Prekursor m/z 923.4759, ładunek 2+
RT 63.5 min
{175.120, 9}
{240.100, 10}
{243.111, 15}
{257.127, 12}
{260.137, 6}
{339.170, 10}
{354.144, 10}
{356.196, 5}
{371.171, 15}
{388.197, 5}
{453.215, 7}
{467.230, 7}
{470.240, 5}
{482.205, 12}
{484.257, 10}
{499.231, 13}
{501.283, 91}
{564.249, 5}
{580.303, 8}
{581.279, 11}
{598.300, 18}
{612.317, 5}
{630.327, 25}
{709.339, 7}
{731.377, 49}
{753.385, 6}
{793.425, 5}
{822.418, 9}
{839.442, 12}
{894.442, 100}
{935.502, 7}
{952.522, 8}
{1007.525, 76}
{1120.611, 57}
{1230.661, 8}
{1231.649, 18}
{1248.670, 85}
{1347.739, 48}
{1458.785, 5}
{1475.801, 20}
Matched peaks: 175.120 -> y1 | 501.283 -> y5 | 630.327 -> y6 | 731.377 -> y7 | 894.442 -> y8 | 1007.525 -> y9 | 1120.611 -> y10 | 1248.670 -> y11 | 1347.739 -> y12 | 1475.801 -> y13 | 243.111 -> b3 | 371.171 -> b4 | 499.231 -> b5 | 598.300 -> b6 | 839.442 -> b8 | 952.522 -> b9 | 484.257 -> y5-NH3 | 612.317 -> y6-H2O | 1230.661 -> y11-H2O | 1231.649 -> y11-NH3 | 1458.785 -> y13-NH3 | 793.425 -> y14-H2O^2 | 354.144 -> b4-NH3 | 482.205 -> b5-NH3 | 581.279 -> b6-NH3 | 709.339 -> b7-NH3 | 822.418 -> b8-NH3 | 935.502 -> b9-NH3 | 257.127 -> internal QQ | 356.196 -> internal QQV
Proposed peptides:
#1 GGQQQVQLLYTEPGATR (very high)
Modifications: none
Theoretical neutral mass: 1844.9381 Da
Share of listed intensity explained: 92%
Cleavages seen: 11 of 16
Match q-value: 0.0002
Organism: Sus scrofa

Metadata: The sample originates from Sus scrofa. Vocal fold dECM made by NaCl lysis, nuclease and isopropanol washes, then cryomilling. Lysates run as a single stacking gel band, reduced with DTT, alkylated with iodoacetic acid, trypsin digested. Nano-LC C18 3 h gradient, Orbitrap Fusion, HCD top speed. Recorded for this sample: material: small intestinal submucosa; treatment: decellularized (commercial). enzyme=trypsin. The instrument in this experiment was Orbitrap Fusion.